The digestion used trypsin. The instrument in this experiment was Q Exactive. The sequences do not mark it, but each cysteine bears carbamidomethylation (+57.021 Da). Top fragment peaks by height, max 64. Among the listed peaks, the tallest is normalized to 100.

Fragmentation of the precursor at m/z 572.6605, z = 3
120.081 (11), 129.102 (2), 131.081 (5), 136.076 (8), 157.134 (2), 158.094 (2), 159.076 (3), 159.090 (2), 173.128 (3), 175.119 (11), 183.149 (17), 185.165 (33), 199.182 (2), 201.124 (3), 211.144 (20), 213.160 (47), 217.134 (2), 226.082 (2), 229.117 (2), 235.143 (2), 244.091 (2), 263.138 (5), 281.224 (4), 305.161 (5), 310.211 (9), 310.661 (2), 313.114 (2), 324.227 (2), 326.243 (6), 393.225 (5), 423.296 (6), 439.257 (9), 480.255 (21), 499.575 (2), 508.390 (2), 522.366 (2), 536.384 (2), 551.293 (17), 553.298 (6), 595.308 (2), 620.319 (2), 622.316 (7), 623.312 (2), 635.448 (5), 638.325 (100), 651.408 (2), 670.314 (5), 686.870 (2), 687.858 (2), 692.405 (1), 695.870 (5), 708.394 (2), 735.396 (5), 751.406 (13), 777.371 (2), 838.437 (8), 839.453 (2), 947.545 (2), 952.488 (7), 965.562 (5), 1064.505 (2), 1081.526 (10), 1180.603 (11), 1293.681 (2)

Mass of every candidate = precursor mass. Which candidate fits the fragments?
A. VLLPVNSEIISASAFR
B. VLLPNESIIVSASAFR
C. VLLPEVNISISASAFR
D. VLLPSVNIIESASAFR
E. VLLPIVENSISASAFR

It's E: VLLPIVENSISASAFR.

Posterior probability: 0.99
Interpreted peaks:
* 120.081 = imm. F
* 131.081 = int(SA-CO)
* 158.094 = y1-NH3
* 159.076 = int(SA)
* 173.128 = int(SI-CO)
* 175.119 = y1
* 183.149 = int(LP-CO)
* 185.165 = a2
* 201.124 = int(SI)
* 211.144 = int(LP)
* 213.160 = b2
* 226.082 = int(EN-H2O)
* 229.117 = int(VE)
* 244.091 = int(EN)
* 305.161 = y2-NH3
* 310.211 = int(PIV)
* 310.661 = y6-H2O^2+
* 324.227 = int(LLP)
* 326.243 = b3
* 393.225 = y3
* 423.296 = b4
* 439.257 = int(PIVE)
* 480.255 = y4
* 536.384 = b5
* 551.293 = y5
* 553.298 = int(PIVEN)
* 620.319 = y6-H2O
* 635.448 = b6
* 638.325 = y6
* 686.870 = y13-H2O^2+
* 695.870 = y13^2+
* 751.406 = y7
* 838.437 = y8
* 947.545 = b9-H2O
* 952.488 = y9
* 965.562 = b9
* 1064.505 = y10-NH3
* 1081.526 = y10
* 1180.603 = y11
* 1293.681 = y12